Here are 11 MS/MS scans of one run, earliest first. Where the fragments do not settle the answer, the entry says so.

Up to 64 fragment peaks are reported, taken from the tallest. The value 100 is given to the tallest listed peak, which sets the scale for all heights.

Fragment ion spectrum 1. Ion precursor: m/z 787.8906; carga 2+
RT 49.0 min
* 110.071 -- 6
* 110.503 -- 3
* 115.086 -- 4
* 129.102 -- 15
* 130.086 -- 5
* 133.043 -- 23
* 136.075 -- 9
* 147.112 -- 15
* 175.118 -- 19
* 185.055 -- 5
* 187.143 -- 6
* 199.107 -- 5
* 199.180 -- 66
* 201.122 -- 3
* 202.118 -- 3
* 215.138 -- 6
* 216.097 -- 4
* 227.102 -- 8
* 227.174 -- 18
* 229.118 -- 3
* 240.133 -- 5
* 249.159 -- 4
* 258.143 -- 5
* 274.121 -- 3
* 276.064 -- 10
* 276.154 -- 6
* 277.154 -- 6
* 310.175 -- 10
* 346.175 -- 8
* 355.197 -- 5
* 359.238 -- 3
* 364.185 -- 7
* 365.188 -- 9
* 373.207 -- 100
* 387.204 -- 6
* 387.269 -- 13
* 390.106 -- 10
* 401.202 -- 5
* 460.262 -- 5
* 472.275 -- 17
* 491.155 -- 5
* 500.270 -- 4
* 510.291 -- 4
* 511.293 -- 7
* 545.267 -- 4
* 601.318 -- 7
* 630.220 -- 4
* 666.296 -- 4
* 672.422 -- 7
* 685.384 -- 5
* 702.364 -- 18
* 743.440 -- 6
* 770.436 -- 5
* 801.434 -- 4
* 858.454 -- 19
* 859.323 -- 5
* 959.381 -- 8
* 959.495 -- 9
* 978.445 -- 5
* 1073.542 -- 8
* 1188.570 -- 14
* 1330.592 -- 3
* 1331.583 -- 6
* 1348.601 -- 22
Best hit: IIC(cam)DNTGVTEVPEK
ID confidence: 0.99
Other contenders: none found
Ions assigned: [(147.112, "y1"), (276.154, "y2"), (373.207, "y3"), (472.275, "y4"), (601.318, "y5"), (702.364, "y6"), (801.434, "y7"), (858.454, "y8"), (959.495, "y9"), (1073.542, "y10"), (1188.570, "y11"), (1348.601, "y12"), (227.174, "b2"), (387.204, "b3"), (129.102, "y1-H2O"), (130.086, "y1-NH3"), (258.143, "y2-H2O"), (355.197, "y3-H2O"), (1330.592, "y12-H2O"), (1331.583, "y12-NH3"), (666.296, "y12-NH3²⁺"), (199.180, "a2"), (199.107, "internal PE-CO"), (201.122, "internal VT"), (216.097, "internal NT"), (227.102, "internal PE"), (229.118, "internal EV"), (274.121, "internal IC(cam)"), (276.064, "internal C(cam)D"), (390.106, "internal C(cam)DN"), (491.155, "internal C(cam)DNT"), (133.043, "immonium C(cam)")]

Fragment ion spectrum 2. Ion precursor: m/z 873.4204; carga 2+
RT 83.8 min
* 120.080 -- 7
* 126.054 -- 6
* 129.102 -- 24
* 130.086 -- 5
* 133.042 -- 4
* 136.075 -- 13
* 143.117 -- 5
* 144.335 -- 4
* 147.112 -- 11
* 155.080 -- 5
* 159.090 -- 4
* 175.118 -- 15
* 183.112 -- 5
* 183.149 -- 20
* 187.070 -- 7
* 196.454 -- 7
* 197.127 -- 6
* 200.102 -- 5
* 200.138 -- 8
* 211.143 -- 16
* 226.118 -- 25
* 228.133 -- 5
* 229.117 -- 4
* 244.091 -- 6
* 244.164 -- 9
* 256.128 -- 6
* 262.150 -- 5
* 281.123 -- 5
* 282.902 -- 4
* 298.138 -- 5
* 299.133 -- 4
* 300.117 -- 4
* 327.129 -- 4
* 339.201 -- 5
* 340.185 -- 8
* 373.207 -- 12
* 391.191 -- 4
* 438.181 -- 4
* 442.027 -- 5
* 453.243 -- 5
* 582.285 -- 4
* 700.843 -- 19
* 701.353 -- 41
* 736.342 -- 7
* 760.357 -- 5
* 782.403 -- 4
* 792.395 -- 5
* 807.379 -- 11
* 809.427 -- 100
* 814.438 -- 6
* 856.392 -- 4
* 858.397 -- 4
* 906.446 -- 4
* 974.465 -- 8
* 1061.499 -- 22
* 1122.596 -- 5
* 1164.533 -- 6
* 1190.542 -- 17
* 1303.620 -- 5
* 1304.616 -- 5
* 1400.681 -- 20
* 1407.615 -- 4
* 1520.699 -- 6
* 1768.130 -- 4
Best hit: ADGTPLESC(cam)LPNVESR selected as M+1
ID confidence: 0.90
Other contenders: none found
Ions assigned: [(175.118, "y1"), (262.150, "y2"), (391.191, "y3"), (701.353, "y6"), (814.438, "y7"), (974.465, "y8"), (1061.499, "y9"), (1190.542, "y10"), (1303.620, "y11"), (1400.681, "y12"), (700.843, "y12²⁺"), (187.070, "b2"), (244.091, "b3"), (327.129, "b4-H2O"), (256.128, "internal GTP"), (340.185, "internal PLE"), (133.042, "immonium C(cam)"), (1304.616, "y11 13C")]

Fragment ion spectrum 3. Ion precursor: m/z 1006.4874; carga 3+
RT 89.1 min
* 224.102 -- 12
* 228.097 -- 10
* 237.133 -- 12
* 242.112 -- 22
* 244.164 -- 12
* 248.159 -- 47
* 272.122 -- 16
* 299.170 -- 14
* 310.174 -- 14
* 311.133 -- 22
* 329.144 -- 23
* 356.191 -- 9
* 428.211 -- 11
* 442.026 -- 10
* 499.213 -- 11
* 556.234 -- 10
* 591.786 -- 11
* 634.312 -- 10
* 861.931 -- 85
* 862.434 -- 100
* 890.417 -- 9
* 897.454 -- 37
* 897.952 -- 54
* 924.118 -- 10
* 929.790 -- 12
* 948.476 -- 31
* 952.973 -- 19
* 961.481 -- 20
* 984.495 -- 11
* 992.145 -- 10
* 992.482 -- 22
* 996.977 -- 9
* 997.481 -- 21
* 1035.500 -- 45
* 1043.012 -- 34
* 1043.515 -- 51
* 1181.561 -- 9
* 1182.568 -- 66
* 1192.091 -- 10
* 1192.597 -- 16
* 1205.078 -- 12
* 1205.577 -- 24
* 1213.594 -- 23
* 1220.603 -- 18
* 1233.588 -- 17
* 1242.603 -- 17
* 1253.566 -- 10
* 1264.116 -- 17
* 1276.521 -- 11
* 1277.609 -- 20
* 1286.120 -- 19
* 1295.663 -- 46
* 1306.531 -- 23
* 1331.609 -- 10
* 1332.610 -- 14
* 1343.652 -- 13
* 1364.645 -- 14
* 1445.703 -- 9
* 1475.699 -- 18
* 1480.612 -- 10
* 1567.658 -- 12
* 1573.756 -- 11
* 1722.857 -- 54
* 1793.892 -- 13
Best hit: TSTGTSGPSR(cit)YQAPGSSVLFSSNLRDDTK
ID confidence: 0.40
Other contenders: none found
Ions assigned: [(248.159, "y2"), (634.312, "y5"), (948.476, "y8"), (1035.500, "y9"), (1182.568, "y10"), (591.786, "y10²⁺"), (1295.663, "y11"), (1722.857, "y16"), (861.931, "y16²⁺"), (1793.892, "y17"), (897.454, "y17²⁺"), (961.481, "y18²⁺"), (1043.012, "y19²⁺"), (1213.594, "y22²⁺"), (1364.645, "y26²⁺"), (952.973, "y18-NH3²⁺"), (1205.078, "y22-NH3²⁺"), (1233.588, "y23-NH3²⁺"), (272.122, "b3-H2O"), (329.144, "b4-H2O"), (224.102, "internal SGP-H2O"), (242.112, "internal SGP"), (428.211, "internal PGSSV"), (862.434, "y16²⁺ 13C"), (897.952, "y17²⁺ 13C"), (1043.515, "y19²⁺ 13C"), (1205.577, "y22-NH3²⁺ 13C")]

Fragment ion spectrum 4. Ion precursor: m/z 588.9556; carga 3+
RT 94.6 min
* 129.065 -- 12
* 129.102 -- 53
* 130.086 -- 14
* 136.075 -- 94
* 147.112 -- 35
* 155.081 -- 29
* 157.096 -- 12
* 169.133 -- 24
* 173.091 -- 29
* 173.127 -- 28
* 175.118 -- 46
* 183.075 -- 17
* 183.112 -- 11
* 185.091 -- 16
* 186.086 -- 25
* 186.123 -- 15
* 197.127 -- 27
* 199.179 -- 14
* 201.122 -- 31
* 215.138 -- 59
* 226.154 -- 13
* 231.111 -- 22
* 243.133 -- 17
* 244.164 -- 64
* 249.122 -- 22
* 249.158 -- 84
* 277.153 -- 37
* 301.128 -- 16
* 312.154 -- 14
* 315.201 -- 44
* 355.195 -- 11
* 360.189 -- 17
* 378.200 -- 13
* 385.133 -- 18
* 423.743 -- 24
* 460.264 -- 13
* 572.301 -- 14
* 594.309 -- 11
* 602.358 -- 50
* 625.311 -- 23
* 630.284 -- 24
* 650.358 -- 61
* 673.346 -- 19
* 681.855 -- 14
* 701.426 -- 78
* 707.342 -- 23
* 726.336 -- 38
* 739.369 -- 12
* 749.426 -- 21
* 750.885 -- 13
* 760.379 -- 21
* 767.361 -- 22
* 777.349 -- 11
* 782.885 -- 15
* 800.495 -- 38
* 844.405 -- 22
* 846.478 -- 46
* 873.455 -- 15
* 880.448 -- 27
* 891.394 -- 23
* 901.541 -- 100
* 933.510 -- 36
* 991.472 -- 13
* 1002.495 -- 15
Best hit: HYTLDFNLSTAADPAK selected as M+1
ID confidence: 0.95
Other contenders: none found
Ions assigned: [(147.112, "y1"), (315.201, "y3"), (572.301, "y6"), (673.346, "y7"), (760.379, "y8"), (873.455, "y9"), (301.128, "b2"), (630.284, "b5"), (777.349, "b6"), (891.394, "b7"), (129.102, "y1-H2O"), (130.086, "y1-NH3"), (201.122, "y2-NH3"), (360.189, "internal YTL-H2O"), (378.200, "internal YTL"), (136.075, "immonium Y")]

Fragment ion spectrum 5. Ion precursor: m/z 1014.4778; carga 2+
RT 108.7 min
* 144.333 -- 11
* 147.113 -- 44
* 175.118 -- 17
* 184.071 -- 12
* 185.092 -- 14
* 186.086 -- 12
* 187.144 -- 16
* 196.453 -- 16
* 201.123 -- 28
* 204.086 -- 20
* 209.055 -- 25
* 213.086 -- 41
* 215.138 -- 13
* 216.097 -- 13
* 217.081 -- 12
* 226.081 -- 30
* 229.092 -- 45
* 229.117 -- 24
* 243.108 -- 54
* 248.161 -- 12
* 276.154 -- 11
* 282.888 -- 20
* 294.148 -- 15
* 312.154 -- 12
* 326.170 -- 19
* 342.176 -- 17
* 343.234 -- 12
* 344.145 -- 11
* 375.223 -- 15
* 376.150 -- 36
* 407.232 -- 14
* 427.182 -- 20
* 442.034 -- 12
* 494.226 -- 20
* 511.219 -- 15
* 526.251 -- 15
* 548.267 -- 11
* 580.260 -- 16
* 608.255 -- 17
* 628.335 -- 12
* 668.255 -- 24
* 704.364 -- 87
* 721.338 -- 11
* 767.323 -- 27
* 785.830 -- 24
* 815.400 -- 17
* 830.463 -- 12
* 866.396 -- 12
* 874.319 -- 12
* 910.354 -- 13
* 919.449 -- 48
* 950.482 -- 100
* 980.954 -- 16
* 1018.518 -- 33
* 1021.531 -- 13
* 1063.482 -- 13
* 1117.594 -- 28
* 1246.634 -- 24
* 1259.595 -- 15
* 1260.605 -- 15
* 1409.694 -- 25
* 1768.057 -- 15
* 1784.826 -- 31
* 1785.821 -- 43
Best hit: NQPDYYEVVSQPIDMTK selected as M+1
ID confidence: 0.99
Other contenders: none found
Ions assigned: [(147.113, "y1"), (248.161, "y2"), (494.226, "y4"), (704.364, "y6"), (919.449, "y8"), (1018.518, "y9"), (1117.594, "y10"), (1246.634, "y11"), (1409.694, "y12"), (1784.826, "y15"), (243.108, "b2"), (910.354, "b7"), (815.400, "y7-NH3"), (226.081, "b2-NH3"), (326.170, "internal PID"), (376.150, "internal PDY"), (668.255, "internal PDYYE"), (767.323, "internal PDYYEV"), (1785.821, "y15 13C")]

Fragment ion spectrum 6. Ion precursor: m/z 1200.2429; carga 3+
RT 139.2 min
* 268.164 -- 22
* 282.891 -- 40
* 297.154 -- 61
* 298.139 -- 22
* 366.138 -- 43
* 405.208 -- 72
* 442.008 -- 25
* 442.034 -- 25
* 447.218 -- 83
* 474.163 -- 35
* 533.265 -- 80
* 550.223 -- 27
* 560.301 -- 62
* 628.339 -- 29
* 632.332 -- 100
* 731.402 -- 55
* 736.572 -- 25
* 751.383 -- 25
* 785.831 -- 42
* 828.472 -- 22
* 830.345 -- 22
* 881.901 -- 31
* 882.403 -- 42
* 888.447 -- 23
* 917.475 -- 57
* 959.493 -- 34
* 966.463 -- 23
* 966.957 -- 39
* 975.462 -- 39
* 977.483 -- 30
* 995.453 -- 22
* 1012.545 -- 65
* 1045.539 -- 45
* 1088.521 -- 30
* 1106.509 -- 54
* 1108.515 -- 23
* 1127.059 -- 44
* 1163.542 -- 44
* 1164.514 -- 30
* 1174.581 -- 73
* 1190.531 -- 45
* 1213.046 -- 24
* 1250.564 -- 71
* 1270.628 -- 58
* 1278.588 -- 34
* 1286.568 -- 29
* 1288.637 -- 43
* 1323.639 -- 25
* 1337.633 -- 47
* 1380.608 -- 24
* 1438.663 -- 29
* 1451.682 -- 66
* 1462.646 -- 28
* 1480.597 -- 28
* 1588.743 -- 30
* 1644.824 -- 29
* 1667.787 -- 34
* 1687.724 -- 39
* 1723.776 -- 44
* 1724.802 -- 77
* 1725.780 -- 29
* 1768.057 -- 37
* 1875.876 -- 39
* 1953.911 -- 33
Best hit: IMNAIHAHAELSPTC(cam)DLGSQNYEQWVVQTER selected as M+1
ID confidence: 0.80
Other contenders: IMNAIHAHAELSPTC(cam)DLGSQ(deam)NYEQWVVQTER (0.05)
Either deamidation, or the instrument picked a heavier isotope.
Ions assigned for the first candidate: [(405.208, "y3"), (533.265, "y4"), (632.332, "y5"), (731.402, "y6"), (917.475, "y7"), (1045.539, "y8"), (1174.581, "y9"), (1337.633, "y10"), (1451.682, "y11"), (1723.776, "y14"), (751.383, "b7"), (888.447, "b8"), (959.493, "b9"), (1088.521, "b10"), (1288.637, "b12"), (966.463, "b18²⁺"), (1190.531, "y20-NH3²⁺"), (1270.628, "b12-H2O"), (1588.743, "b28-NH3²⁺"), (474.163, "internal PTC(cam)D"), (966.957, "b18²⁺ 13C")]

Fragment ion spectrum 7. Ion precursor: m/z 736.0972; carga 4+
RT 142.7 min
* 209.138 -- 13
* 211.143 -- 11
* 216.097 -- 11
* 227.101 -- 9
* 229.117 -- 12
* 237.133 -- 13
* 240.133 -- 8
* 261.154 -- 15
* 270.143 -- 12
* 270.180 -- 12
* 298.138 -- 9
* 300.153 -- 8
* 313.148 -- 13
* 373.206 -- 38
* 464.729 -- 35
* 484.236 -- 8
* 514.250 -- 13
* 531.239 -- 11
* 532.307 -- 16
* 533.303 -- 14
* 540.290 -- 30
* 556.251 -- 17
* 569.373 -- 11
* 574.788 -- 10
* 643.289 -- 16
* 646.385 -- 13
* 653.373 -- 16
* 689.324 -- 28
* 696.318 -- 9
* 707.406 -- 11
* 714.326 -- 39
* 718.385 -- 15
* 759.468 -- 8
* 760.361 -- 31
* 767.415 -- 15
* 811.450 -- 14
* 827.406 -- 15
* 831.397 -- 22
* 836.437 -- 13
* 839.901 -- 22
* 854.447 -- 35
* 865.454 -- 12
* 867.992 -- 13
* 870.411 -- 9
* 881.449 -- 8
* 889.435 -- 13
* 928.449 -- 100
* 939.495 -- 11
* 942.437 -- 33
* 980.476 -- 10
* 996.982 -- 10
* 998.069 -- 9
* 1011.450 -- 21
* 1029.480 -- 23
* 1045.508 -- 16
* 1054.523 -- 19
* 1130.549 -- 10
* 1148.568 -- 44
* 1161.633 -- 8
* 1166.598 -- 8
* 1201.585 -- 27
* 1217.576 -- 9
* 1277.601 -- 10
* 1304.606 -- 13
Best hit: PLSTDEALDSLSAGFMSSTTPAAGMQPEK selected as M+2
ID confidence: 0.90
Other contenders: none found
Ions assigned: [(373.206, "y3"), (689.324, "y6"), (760.361, "y7"), (831.397, "y8"), (928.449, "y9"), (464.729, "y9²⁺"), (1130.549, "y11"), (1217.576, "y12"), (1304.606, "y13"), (211.143, "b2"), (514.250, "b5"), (643.289, "b6"), (714.326, "b7"), (827.406, "b8"), (942.437, "b9"), (484.236, "y4-NH3"), (696.318, "b7-H2O"), (1011.450, "b10-H2O"), (270.180, "a3"), (216.097, "internal SAG"), (227.101, "internal PE"), (229.117, "internal LD"), (240.133, "internal PAA"), (270.143, "internal TPA"), (300.153, "internal ALD"), (556.251, "internal PAAGMQ")]

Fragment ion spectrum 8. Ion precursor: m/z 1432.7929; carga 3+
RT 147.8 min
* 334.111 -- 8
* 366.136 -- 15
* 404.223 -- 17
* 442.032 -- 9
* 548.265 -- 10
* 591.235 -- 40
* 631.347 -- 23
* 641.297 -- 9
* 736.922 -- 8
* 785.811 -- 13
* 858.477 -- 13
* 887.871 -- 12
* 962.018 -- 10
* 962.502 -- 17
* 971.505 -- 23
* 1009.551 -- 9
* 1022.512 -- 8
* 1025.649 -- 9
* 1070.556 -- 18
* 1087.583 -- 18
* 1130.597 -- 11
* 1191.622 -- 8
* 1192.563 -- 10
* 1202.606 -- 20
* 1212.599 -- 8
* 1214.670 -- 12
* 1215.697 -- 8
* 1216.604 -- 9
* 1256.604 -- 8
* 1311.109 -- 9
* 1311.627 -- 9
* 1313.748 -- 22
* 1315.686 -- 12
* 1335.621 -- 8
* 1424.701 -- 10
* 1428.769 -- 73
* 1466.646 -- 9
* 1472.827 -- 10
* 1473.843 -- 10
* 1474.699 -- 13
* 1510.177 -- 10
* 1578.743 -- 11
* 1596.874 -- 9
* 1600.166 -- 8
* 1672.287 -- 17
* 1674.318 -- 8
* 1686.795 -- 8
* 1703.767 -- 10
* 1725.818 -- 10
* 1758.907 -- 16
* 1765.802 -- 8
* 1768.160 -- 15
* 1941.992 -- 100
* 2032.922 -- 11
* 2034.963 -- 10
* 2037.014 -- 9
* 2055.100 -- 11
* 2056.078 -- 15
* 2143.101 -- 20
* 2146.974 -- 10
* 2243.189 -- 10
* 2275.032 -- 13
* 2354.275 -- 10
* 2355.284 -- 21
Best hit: LVYRPNLTGTVVDPASGLSLVSLPSPTMLLDQTQVNLTQR selected as M+2
ID confidence: 0.90
Other contenders: none found
Ions assigned: [(404.223, "y3"), (631.347, "y5"), (858.477, "y7"), (1087.583, "y9"), (1202.606, "y10"), (1315.686, "y11"), (1941.992, "y17"), (971.505, "y17²⁺"), (2055.100, "y18"), (2354.275, "y21"), (1214.670, "b11"), (1313.748, "b12"), (1428.769, "b13"), (1596.874, "b15"), (1070.556, "y9-NH3"), (962.018, "b19-H2O²⁺"), (962.502, "b19-NH3²⁺"), (2355.284, "y21 13C")]

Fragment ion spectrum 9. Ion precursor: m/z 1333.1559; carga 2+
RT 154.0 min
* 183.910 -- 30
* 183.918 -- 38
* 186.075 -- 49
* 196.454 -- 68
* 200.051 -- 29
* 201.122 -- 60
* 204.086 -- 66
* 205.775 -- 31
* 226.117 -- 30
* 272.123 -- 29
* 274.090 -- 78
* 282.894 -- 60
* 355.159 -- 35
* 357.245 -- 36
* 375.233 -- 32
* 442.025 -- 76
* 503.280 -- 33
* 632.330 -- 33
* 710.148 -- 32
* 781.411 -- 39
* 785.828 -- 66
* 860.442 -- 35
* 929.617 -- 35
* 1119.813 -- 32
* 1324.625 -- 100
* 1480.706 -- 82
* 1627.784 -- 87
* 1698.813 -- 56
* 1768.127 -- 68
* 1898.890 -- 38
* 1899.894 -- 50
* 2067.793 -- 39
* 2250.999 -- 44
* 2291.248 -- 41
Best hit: SLTLGYMAEAFGVSTEFIDQELSR selected as M+1
ID confidence: 0.90
Other contenders: none found
Ions assigned: [(375.233, "y3"), (632.330, "y5"), (860.442, "y7"), (1324.625, "y11"), (1480.706, "y13"), (1627.784, "y14"), (1698.813, "y15"), (1898.890, "y17"), (201.122, "b2"), (1899.894, "b18-H2O"), (272.123, "internal AEA")]

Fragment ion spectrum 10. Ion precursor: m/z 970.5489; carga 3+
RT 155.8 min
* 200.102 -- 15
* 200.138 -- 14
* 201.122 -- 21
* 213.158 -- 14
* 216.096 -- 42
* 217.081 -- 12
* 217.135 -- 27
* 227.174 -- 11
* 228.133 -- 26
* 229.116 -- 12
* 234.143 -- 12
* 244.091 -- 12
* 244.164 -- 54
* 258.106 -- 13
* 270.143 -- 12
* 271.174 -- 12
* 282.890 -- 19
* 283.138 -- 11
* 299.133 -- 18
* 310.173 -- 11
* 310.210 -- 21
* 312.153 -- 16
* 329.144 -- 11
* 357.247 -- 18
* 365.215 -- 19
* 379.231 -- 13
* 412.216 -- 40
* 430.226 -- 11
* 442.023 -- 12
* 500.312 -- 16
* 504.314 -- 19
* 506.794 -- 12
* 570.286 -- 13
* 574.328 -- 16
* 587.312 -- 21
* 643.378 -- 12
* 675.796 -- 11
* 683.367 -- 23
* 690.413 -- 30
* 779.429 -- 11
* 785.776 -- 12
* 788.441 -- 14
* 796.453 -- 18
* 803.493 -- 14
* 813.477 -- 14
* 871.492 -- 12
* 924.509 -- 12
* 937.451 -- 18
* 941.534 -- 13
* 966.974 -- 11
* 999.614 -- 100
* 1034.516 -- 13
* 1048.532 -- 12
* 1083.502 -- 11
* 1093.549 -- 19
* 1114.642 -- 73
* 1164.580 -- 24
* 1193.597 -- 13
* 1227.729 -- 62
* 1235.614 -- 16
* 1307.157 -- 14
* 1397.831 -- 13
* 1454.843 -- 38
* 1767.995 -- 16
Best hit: NTTLR(cit)LLQAQESVGGILDPVLSVFLPK
ID confidence: 0.99
Other contenders: none found
Ions assigned: [(244.164, "y2"), (357.247, "y3"), (504.314, "y4"), (690.413, "y6"), (803.493, "y7"), (999.614, "y9"), (500.312, "y9²⁺"), (1114.642, "y10"), (1227.729, "y11"), (1397.831, "y13"), (1454.843, "y14"), (216.096, "b2"), (430.226, "b4"), (587.312, "b5"), (813.477, "b7"), (941.534, "b8"), (506.794, "b9²⁺"), (299.133, "b3-H2O"), (412.216, "b4-H2O"), (570.286, "b5-NH3"), (683.367, "b6-NH3"), (796.453, "b7-NH3"), (924.509, "b8-NH3"), (200.102, "internal QA"), (201.122, "internal LS"), (213.158, "internal VL"), (217.081, "internal ES"), (227.174, "internal LL"), (228.133, "internal GGI"), (229.116, "internal LD"), (258.106, "internal QE"), (271.174, "internal LR(cit)"), (310.210, "internal PVL"), (312.153, "internal DPV"), (329.144, "internal AQE"), (643.378, "internal PVLSVF")]

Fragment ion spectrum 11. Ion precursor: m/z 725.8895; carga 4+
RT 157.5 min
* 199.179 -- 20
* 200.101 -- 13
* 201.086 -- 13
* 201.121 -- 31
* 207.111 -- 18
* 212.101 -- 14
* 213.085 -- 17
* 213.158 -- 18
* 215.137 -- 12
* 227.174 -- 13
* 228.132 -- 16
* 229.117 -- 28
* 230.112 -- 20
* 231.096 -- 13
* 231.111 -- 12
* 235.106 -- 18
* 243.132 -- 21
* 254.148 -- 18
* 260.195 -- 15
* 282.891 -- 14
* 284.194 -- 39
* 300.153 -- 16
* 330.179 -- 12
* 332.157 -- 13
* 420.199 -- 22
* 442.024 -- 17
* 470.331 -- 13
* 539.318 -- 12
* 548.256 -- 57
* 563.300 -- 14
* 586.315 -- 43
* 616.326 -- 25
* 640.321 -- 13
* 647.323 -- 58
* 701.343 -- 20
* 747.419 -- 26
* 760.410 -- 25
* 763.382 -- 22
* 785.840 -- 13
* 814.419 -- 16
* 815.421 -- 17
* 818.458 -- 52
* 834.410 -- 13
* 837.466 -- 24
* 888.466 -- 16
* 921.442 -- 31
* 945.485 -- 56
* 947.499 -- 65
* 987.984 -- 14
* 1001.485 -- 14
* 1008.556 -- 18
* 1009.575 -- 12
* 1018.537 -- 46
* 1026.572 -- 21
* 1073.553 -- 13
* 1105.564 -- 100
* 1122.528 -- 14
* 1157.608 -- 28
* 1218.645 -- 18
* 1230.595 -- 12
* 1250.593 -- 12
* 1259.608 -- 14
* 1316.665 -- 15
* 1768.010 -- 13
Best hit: SPLPSELLTFTELVLDAQGQLVQMNR selected as M+1
ID confidence: 0.90
Other contenders: none found
Ions assigned: [(420.199, "y3"), (548.256, "y4"), (647.323, "y5"), (760.410, "y6"), (888.466, "y7"), (945.485, "y8"), (1073.553, "y9"), (1259.608, "y11"), (837.466, "b8")]

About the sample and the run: Source organism: Sparus aurata. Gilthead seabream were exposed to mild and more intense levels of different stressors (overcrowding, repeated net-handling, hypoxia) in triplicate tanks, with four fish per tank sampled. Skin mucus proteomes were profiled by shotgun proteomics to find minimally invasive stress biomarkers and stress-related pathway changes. Conditions of this sample: material: skin mucus; treatment: hypoxia. The proteins underwent trypsin digestion. Which instrument? Q Exactive.